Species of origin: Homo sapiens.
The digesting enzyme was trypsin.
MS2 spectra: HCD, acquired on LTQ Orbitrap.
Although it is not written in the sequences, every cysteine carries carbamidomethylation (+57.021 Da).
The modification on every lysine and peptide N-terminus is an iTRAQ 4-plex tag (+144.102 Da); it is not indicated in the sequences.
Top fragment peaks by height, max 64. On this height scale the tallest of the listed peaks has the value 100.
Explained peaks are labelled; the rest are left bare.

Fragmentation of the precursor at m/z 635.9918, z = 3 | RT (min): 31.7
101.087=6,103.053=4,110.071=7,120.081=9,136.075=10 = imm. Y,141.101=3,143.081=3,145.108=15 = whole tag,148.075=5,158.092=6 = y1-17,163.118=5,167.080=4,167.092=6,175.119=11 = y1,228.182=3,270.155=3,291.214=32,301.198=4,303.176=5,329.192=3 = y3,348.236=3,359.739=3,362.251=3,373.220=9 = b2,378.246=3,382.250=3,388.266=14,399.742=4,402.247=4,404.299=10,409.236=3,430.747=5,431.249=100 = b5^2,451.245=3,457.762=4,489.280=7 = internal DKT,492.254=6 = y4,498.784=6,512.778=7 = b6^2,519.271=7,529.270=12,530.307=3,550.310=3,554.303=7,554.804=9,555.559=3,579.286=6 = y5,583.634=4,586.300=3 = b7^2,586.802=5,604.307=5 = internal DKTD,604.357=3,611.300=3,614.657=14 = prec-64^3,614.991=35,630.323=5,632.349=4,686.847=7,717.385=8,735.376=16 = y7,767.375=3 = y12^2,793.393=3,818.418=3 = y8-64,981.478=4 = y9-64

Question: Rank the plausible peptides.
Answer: IDKTDYM(+15.99)VGSYGPR, 99%

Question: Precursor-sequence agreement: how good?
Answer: Calculated m/z 635.9921 implies an error of -0.5 ppm.

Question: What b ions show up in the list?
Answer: b2, b5, b6 and b7.

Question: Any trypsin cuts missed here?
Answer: n = 1; after K3.